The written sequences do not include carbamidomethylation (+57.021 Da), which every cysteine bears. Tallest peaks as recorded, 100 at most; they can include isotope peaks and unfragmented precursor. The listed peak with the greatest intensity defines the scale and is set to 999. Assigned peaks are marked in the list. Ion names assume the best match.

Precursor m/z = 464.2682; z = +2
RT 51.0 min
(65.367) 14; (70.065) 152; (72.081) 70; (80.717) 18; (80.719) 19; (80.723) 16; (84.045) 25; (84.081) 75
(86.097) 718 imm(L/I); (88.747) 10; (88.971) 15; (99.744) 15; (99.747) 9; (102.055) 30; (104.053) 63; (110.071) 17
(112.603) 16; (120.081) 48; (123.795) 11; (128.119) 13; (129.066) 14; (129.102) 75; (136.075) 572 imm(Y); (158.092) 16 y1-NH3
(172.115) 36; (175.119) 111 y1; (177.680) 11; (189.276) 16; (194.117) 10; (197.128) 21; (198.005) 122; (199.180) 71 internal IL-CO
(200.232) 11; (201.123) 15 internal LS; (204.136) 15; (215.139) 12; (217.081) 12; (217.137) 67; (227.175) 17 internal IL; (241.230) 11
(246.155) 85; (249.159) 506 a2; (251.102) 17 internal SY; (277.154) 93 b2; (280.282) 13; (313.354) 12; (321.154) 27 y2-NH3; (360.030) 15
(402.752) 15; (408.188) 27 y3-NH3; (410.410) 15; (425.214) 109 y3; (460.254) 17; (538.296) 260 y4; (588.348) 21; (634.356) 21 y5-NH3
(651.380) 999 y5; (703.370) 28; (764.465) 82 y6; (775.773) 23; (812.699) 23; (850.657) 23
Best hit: YILLSYR [confident, 99%]
PTMs: none
Mass error: -0.8 ppm
Explained intensity: 73%
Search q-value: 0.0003

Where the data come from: Material from Schistosoma mansoni was analysed. Conditions of this sample: material: esophageal fragment of adult worm; time: adult, 45 days after mouse infection. Peptides were produced with trypsin as the protease. Which instrument? Q Exactive HF.